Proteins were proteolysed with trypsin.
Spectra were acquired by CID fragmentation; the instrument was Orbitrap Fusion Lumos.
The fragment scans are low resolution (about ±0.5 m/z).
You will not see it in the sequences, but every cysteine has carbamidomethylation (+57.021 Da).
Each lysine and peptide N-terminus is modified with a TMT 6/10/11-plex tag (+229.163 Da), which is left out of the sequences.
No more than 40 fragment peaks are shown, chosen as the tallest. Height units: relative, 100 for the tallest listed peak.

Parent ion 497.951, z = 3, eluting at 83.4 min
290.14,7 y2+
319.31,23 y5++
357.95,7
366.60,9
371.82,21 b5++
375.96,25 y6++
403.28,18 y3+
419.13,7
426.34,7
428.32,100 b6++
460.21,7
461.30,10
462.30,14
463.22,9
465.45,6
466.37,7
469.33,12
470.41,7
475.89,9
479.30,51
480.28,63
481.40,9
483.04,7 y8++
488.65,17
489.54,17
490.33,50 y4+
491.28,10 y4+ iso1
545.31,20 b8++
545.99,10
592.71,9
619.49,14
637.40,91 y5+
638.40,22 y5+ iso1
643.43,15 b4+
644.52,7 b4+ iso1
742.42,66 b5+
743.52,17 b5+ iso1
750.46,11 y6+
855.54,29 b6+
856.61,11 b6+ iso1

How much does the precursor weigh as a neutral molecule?
1490.831 Da; that is (m/z − 1.00728) times 3.

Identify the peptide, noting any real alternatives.
LQGDVLFSLDR (99%)